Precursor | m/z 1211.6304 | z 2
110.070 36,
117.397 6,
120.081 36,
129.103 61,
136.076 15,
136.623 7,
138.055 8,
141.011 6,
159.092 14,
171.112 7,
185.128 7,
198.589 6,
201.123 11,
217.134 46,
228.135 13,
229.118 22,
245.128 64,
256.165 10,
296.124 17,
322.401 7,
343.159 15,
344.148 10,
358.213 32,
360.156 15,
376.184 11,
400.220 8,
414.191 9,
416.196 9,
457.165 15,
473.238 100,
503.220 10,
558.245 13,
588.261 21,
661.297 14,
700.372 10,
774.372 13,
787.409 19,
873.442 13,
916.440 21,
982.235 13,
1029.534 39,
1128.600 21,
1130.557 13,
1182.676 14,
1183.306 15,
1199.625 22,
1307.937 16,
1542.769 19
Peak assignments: 296.124 is y2 +NY, 256.165 is b3 +AAI, 416.196 is b4 +C(+57.02), 503.220 is b5 +S, 787.409 is b8 +GKV, 916.440 is b9 +E, 1029.534 is b10 +I, 1128.600 is b11 +V, 1199.625 is b12 +A, 343.159 is int. IND, 358.213 is int. PFI, 360.156 is int. DPF, 376.184 is int. FID, 473.238 is int. DPFI, 120.081 is Imm-F, 136.076 is Imm-Y
Interpretation: AAIC(+57.02)SGKVEIVAINDPFIDLNY
Posterior probability: 90%
Elemental formula: C109H172N26O34S
Backbone bonds with an ion: 9 of 21
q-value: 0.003
Neutral mass: 2421.246 Da
Stretches of unproven order: A1-I3, G6-V8, I13-L20, N21-Y22

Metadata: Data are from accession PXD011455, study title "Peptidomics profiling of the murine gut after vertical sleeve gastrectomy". Species: Mus musculus. Sample details: extract: 80% acetonitrile supernatant, HLB solid phase extraction, reduced and alkylated peptides. No digest: the peptides were measured without adding a protease. Data were collected on Q Exactive.